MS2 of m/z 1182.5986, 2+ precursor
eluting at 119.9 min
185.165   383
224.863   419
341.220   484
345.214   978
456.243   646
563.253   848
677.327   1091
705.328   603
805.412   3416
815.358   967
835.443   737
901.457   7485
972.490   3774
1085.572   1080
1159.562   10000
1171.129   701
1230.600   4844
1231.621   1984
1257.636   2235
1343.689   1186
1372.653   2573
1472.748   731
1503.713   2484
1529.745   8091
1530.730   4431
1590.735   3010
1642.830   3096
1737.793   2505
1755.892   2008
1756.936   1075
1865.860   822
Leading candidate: YMNSLLIGELAPEQPSFEPTK - 90%
PTMs: none; Calculated mass: 2363.1719 Da; Error: +4.5 ppm; Bonds covered: 9 of 20; Protein: Acyl-CoA (8-3)-desaturase (Fads1, Q920L1); Position in protein: 87-107; Protein's organism: Mus musculus; Measured neutral mass: 2363.183 Da; Residues the ladder does not order: Y1-L5, P12-Q14, P15-E18, P19-K21
Identified fragments:
185.165   383 ?
224.863   419 ?
341.220   484 ?
345.214   978 y3
456.243   646 y4-H2O
563.253   848 ?
677.327   1091 ?
705.328   603 b6-NH3
805.412   3416 y7
815.358   967 ?
835.443   737 b7
901.457   7485 ?
972.490   3774 ?
1085.572   1080 ?
1159.562   10000 y10
1171.129   701 ?
1230.600   4844 y11
1231.621   1984 ?
1257.636   2235 ?
1343.689   1186 y12
1372.653   2573 ?
1472.748   731 y13
1503.713   2484 ?
1529.745   8091 y14
1530.730   4431 ?
1590.735   3010 ?
1642.830   3096 y15
1737.793   2505 ?
1755.892   2008 y16
1756.936   1075 ?
1865.860   822 ?
Probable second peptide in the scan: LVATDGAFSMDGDIAPLQDIC[+57.0215]R, 2+, precursor 1183.07. Ions: y7 901.46, y8 972.49, y9 1085.57, y11 1257.64, y12 1372.65, y14 1590.74, y15 1737.79, y17 1865.86

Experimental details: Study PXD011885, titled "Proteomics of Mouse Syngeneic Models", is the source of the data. Species: Mus musculus. Conditions of this sample: strain: EMT6; tumor type: breast cancer; extract: membrane-enriched fraction. The proteins were cleaved with trypsin. Mass spectrometer: Q Exactive. Fragmentation method: HCD.